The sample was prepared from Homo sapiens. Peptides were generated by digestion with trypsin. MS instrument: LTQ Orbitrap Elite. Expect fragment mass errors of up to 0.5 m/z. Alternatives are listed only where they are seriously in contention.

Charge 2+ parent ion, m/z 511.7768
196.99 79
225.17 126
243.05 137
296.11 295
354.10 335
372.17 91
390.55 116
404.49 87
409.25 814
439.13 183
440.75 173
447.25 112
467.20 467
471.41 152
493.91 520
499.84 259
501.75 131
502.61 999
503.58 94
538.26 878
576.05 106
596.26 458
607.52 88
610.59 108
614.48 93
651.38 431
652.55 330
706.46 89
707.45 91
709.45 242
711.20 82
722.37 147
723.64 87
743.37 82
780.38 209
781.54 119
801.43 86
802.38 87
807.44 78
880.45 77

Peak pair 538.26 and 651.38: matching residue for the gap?
Here the gap is 113.12, a match for leucine or isoleucine (L/I) with its residue mass of 113.08.

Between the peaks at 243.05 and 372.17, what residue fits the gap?
The gap amounts to 129.12; the matching residue is glutamate (E) at residue mass 129.04.

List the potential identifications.
#1 ELELELDR(+6): 99%

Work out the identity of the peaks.
* 502.61 = prec-H2O++
* 538.26 = y4
* 409.25 = y3
* 467.20 = b4-H2O
* 596.26 = b5-H2O
* 651.38 = y5
* 354.10 = b3-H2O
* 296.11 = y2
* 780.38 = y6
* 243.05 = b2
* 225.17 = b2-H2O
* 781.54 = y6 iso1
* 447.25 = y7++
* 372.17 = b3